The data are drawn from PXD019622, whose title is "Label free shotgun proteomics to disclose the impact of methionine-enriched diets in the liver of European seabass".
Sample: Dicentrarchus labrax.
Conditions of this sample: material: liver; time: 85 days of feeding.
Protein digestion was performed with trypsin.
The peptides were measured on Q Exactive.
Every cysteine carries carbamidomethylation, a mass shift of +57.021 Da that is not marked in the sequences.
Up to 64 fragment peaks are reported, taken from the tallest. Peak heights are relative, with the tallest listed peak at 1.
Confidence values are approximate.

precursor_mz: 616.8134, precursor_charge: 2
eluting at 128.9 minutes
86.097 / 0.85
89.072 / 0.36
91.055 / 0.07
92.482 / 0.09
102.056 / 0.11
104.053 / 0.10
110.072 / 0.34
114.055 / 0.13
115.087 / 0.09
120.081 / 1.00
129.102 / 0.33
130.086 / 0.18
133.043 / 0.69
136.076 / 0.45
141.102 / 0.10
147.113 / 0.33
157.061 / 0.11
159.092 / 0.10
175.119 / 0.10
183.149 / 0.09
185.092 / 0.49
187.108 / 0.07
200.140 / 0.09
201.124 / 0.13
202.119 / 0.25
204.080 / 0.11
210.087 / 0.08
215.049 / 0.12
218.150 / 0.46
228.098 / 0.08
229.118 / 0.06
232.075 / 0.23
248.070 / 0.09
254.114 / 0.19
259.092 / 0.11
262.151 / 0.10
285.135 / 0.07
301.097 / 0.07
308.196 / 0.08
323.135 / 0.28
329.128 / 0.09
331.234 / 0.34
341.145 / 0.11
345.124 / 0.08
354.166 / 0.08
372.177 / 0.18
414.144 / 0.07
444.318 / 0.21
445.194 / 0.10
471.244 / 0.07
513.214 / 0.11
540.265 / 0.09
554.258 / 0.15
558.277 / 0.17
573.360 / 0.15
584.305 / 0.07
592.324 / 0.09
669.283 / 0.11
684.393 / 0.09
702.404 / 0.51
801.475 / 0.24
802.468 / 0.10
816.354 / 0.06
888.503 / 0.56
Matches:
- (ac)-AACSVEELLAK	99%
PTMs: acetylation on the N-terminus; Chemical formula: C52H89N13O19S; Mass error: +0.3 ppm; Intensity explained: 52%; Cleavages seen: 10 of 10; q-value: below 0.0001; Order not shown by the fragments: none
Ion assignments: 86.097 L/I immonium | 133.043 C(cam) immonium | 888.503 y8 | 702.404 y6 | 185.092 b2 | 218.150 y2 | 331.234 y3 | 147.113 y1 | 129.102 y1-H2O | 801.475 y7 | 444.318 y4 | 372.177 int(EEL) | 130.086 y1-NH3 | 573.360 y5 | 201.124 y2-NH3 | 114.055 b1 | 102.056 E immonium | 513.214 b5-H2O | 445.194 int(SVEE) | 684.393 y6-H2O | 200.140 y2-H2O | 345.124 b3 | 354.166 int(EEL-H2O) | 414.144 b4-H2O | 471.244 int(VEEL)